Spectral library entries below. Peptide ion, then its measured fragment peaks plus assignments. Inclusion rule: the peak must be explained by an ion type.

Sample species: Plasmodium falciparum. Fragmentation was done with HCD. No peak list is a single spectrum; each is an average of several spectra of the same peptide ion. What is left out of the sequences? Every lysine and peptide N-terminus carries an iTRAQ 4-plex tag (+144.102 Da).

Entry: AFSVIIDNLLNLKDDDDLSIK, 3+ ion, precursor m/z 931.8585
mz:145.109 int:17 <whole tag>
mz:183.112 int:4 <int. LS-H2O>
mz:188.151 int:5 <a1>
mz:201.123 int:5 <int. LS>
mz:216.146 int:12 <b1>
mz:227.175 int:3 <int. II>
mz:229.117 int:3 <int. ID>
mz:230.077 int:6 <int. DN>
mz:291.215 int:71 <y1>
mz:343.160 int:5 <int. IDN>
mz:363.214 int:14 <b2>
mz:404.299 int:29 <y2>
mz:422.252 int:6 <a3>
mz:432.236 int:73 <b3-H2O>
mz:450.247 int:18 <b3>
mz:491.332 int:27 <y3>
mz:521.320 int:18 <a4>
mz:531.304 int:100 <b4-H2O>
mz:549.315 int:25 <b4>
mz:604.414 int:48 <y4>
mz:662.399 int:49 <b5>
mz:668.864 int:11 <y9²⁺>
mz:719.442 int:17 <y5>
mz:725.407 int:5 <y10²⁺>
mz:775.484 int:7 <b6>
mz:782.429 int:9 <y11²⁺>
mz:834.470 int:7 <y6>
mz:838.969 int:10 <y12²⁺>
mz:856.526 int:4 <b13-H2O²⁺>
mz:890.509 int:11 <b7>
mz:895.510 int:5 <y13²⁺>
mz:925.850 int:4 <precursor-H2O³⁺>
mz:949.497 int:8 <y7>
mz:952.529 int:11 <y14²⁺>
mz:986.537 int:4 <b8-H2O>
mz:1004.551 int:5 <b8>
mz:1010.044 int:5 <y15²⁺>
mz:1010.549 int:7 <y15²⁺ 13C>
mz:1064.523 int:5 <y8>
mz:1066.590 int:4 <y16²⁺>
Posterior probability: 99%